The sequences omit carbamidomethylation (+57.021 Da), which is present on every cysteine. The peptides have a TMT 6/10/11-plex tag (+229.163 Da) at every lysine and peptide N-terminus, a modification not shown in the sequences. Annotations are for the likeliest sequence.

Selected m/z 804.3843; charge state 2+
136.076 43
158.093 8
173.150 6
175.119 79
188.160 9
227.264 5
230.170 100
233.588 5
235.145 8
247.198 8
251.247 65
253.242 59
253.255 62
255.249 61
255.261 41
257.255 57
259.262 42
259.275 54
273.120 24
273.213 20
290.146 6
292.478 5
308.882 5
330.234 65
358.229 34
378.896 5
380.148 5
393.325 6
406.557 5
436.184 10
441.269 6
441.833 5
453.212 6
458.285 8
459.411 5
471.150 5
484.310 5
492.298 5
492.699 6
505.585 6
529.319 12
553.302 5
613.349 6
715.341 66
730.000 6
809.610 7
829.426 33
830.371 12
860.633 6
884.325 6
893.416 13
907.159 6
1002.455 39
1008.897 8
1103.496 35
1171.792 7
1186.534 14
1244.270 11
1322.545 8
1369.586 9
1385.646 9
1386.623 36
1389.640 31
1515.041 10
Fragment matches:
175.119: y1+ +R
290.146: y2+ +D
453.212: y3+ +Y
715.341: y5+ +YV
830.371: y6+ +D
1002.455: y8+ +AT
1103.496: y9+ +T
358.229: b1+ +Q
893.416: b6+
158.093: y1-NH3+
273.120: y2-NH3+
436.184: y3-NH3+
1186.534: y10-CH4SO+
441.269: b2-CH4SO+
613.349: b4-CH4SO+
829.426: b6-CH4SO+
330.234: a1+
380.148: TDY internal
136.076: Y immonium
230.170: intact tag
Leading candidate: QM[+15.9949]TATDYVYDR
Est. probability: 99%
Monoisotopic mass: 1606.7500 Da | Backbone bonds with an ion: 8 of 10 | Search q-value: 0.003 | Protein: NADH dehydrogenase (Ubiquinone) 1 alpha subcomplex subunit 10 (MGAL_10B001464, A0A8B6EMD6) | Taxon: Mytilus galloprovincialis | Observed mass: 1606.754 Da

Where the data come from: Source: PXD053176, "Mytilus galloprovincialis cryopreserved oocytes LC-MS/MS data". The sample material stems from Mytilus galloprovincialis. Experimental condition: material: oocytes; multiplexed conditions: seawater control, DMSO 1.5 M, ethylene glycol 1.5 M, each cryoprotectant with flash freezing or monitored slow freezing; fraction: 2. Peptides were produced with trypsin as the protease. The peptides were measured on LTQ Orbitrap Elite.